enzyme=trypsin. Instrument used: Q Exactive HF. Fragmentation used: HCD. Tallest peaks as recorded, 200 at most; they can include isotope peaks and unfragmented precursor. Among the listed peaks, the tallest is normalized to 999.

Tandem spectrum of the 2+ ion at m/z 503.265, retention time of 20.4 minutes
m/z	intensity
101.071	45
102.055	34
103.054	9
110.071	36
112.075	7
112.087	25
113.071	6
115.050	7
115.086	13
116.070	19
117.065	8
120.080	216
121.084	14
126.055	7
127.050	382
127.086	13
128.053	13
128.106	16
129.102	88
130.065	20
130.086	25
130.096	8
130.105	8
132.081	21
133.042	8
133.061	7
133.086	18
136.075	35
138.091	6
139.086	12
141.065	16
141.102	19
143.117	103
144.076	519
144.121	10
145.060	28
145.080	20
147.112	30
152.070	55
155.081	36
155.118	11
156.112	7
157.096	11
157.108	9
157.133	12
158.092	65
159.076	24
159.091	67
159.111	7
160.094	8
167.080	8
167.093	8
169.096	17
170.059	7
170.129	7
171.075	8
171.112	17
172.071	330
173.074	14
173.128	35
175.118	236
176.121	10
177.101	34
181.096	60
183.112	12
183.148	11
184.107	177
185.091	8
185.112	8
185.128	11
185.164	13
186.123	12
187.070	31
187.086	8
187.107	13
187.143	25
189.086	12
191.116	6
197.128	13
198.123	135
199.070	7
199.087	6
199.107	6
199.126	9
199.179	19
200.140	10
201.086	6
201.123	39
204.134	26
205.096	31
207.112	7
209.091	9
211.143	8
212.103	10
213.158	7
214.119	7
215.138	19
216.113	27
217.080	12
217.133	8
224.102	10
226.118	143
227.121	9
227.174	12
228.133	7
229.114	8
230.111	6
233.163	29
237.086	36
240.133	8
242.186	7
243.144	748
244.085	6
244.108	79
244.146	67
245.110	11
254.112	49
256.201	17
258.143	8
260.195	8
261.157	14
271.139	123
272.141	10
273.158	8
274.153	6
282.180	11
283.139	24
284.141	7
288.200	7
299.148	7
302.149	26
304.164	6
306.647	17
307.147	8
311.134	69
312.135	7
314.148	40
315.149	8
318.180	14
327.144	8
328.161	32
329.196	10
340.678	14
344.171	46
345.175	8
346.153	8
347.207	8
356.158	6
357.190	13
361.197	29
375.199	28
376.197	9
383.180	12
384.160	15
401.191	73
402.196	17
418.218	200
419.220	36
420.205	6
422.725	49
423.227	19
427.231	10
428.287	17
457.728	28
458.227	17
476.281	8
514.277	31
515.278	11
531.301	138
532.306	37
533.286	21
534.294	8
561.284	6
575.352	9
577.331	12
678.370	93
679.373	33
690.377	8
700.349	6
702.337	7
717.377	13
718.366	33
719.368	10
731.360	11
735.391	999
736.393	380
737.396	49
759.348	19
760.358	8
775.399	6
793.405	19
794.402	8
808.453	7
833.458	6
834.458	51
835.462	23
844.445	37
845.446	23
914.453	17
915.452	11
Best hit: [Carbamidomethyl]-NVGFIGWR (confidence 80%); another sequence or form (confidence 20%)
Peak identities: R-NH3 immonium at 112.087, F immonium at 120.080, F immonium M+1 at 121.084, VG-CO internal at 129.102, IG-CO internal at 143.117, a1 at 144.076, IG-CO internal M+1 at 144.121, a1 M+1 at 145.080, VG internal at 157.096, y1-H2O at 157.108, y1-NH3 at 158.092, W immonium at 159.091, W immonium M+1 at 160.094, IG internal at 171.112, b1 at 172.071, b1 M+1 at 173.074, y1 at 175.118, y1 M+1 at 176.121, GF-CO internal at 177.101, GF internal at 205.096, GW-CO internal at 216.113, FI-CO internal at 233.163, a2 at 243.144, GW internal at 244.108, a2 M+1 at 244.146, GW internal M+1 at 245.110, b2-NH3 at 254.112, FI internal at 261.157, b2 at 271.139, b2 M+1 at 272.141, VGF internal at 304.164, b3-NH3 at 311.134, b3-NH3 M+1 at 312.135, GFI internal at 318.180, b3 at 328.161, y2-NH3 at 344.171, y2-NH3 M+1 at 345.175, IGW internal at 357.190, y2 at 361.197, GFIG internal at 375.199, y3-NH3 at 401.191, y3-NH3 M+1 at 402.196, y3 at 418.218, y3 M+1 at 419.220, y4-NH3 at 514.277, y4-NH3 M+1 at 515.278, y4 at 531.301, y4 M+1 at 532.306, y5 at 678.370, y5 M+1 at 679.373, y6-NH3 at 718.366, y6-NH3 M+1 at 719.368, y6 at 735.391, y6 M+1 at 736.393, y6 M+2 at 737.396, y7 at 834.458, y7 M+1 at 835.462